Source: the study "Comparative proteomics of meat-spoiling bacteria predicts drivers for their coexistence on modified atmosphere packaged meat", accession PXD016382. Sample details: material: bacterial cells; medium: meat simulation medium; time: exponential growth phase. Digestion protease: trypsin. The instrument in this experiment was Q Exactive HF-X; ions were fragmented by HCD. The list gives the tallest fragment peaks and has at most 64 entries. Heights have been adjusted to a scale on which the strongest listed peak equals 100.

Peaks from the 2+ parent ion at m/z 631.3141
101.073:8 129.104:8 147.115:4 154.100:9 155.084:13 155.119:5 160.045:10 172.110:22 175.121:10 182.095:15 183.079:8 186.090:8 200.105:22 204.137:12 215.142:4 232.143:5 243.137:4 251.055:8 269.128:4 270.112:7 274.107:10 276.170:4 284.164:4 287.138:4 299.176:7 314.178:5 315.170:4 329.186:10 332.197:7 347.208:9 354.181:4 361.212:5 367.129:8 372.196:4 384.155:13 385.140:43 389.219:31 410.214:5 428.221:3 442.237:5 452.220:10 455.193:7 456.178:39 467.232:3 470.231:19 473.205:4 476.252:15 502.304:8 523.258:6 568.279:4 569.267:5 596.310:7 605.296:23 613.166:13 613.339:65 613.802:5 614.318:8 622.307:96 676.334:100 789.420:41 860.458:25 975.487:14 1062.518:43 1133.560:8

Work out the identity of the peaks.
101.073 a1+
172.110 a2+
175.121 y1+
182.095 b2-H2O+
183.079 b2-NH3+
200.105 b2+
269.128 b3-H2O+
270.112 b3-NH3+
274.107 internal ASD
276.170 y2+
287.138 b3+
347.208 y3+
384.155 b4-H2O+
385.140 b4-NH3+
455.193 b5-H2O+
456.178 b5-NH3+
473.205 b5+
476.252 y4+
568.279 b6-H2O+
569.267 b6-NH3+
605.296 y5+
622.307 prec-H2O++
676.334 y6+
789.420 y7+
860.458 y8+
975.487 y9+
1062.518 y10+
1133.560 y11+

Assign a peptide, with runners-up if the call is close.
QASDAIAEEATR (prob. 99%)

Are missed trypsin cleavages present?
Count: 0.

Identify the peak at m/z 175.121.
Ion: y1+. m/z: 175.121. Corresponds to the last residue (R), charge 1+.